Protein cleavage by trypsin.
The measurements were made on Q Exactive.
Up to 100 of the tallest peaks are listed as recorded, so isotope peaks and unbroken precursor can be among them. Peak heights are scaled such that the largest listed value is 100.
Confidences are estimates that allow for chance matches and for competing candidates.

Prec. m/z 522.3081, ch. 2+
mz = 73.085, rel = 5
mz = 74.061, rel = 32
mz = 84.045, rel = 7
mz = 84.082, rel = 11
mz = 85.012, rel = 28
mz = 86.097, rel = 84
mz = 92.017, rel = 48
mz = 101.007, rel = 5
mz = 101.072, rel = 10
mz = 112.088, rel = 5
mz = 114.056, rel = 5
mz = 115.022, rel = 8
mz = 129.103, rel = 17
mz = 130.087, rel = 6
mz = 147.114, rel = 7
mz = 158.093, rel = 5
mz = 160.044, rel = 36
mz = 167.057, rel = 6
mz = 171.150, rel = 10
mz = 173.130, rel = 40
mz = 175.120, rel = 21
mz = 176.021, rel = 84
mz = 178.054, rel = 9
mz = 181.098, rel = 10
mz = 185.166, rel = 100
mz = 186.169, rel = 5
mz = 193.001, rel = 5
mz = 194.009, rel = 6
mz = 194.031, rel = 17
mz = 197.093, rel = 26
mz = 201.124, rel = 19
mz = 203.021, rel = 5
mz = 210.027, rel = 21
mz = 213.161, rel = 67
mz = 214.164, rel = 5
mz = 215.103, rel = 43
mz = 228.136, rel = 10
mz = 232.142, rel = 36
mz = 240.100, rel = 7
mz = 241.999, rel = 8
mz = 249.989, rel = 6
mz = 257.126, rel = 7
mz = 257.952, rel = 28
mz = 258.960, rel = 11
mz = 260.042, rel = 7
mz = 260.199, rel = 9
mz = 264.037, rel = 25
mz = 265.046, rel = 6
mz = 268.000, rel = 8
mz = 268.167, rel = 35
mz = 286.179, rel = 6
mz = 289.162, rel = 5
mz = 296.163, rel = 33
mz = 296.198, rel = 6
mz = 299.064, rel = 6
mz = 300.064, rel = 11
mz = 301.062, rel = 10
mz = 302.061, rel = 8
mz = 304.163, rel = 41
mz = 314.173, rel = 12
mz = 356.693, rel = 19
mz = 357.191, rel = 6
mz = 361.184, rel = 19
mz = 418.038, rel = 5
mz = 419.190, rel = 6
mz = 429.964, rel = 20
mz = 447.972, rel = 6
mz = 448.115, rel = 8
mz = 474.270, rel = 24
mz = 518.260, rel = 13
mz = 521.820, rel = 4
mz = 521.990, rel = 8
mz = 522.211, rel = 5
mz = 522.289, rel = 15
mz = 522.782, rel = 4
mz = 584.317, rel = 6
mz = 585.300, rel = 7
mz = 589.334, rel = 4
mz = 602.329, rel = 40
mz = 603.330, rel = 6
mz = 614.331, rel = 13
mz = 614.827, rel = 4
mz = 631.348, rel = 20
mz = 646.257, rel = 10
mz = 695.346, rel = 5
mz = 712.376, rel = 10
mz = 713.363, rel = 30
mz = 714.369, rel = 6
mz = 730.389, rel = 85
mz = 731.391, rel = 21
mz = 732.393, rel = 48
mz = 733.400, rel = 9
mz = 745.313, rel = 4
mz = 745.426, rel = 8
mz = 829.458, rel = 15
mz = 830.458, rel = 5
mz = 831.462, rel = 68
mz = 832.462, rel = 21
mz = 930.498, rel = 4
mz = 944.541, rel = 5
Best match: VIVTLVDER 0.99
Modifications: none; Formula: C46H82N12O15; Calculated mass: 1042.6023 Da; Share of listed intensity explained: 32%; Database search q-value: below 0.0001; Stretches of unproven order: none
Peak identities:
m/z 185.166: a2
m/z 86.097: L/I immonium
m/z 831.462: y7
m/z 213.161: b2
m/z 732.393: y6
m/z 304.163: y2
m/z 74.061: T immonium
m/z 175.120: y1
m/z 832.462: y7 M+1
m/z 631.348: y5
m/z 518.260: y4
m/z 733.400: y6 M+1
m/z 84.045: E-H2O immonium
m/z 419.190: y3
m/z 186.169: a2 M+1
m/z 944.541: y8
m/z 158.093: y1-NH3
m/z 112.088: R-NH3 immonium
m/z 214.164: b2 M+1